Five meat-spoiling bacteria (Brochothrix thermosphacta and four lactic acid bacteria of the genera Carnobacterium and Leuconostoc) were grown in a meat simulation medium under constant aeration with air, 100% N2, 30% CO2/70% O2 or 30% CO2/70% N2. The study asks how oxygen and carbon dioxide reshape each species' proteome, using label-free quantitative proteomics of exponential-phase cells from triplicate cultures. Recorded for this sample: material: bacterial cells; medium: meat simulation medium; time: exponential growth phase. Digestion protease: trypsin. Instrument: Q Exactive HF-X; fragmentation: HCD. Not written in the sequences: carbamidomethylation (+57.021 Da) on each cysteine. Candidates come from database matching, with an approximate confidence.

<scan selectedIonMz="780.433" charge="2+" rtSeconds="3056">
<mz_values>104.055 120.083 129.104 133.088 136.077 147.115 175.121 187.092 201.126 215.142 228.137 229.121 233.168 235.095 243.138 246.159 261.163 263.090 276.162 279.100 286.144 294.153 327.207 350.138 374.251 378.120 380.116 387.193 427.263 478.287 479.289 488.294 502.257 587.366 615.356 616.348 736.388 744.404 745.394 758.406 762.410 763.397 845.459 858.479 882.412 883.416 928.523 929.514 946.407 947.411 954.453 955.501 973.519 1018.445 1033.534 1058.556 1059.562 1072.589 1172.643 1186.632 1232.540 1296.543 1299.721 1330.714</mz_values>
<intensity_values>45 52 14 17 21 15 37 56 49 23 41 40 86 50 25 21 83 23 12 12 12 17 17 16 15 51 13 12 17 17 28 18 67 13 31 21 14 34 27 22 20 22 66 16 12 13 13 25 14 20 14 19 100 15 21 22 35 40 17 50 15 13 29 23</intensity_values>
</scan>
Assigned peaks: y(1) at 175.121, y(2) at 246.159, y(7) at 744.404, y(8) at 845.459, y(9) at 973.519, y(10) at 1072.589, y(11) at 1186.632, y(12) at 1299.721, b(2) at 261.163, b(3) at 374.251, b(4) at 488.294, b(5) at 587.366, b(9) at 1059.562, y(9)-H2O at 955.501, a(2) at 233.168, internal LN at 228.137, internal LNV at 327.207, imm(F) at 120.083
Putative peptide: FILNVQTENAAIAR [probable, 90%]
PTMs: none | Intensity explained: 42% | Bond coverage: 9 of 13 | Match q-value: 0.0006 | Precursor neutral mass: 1558.851 Da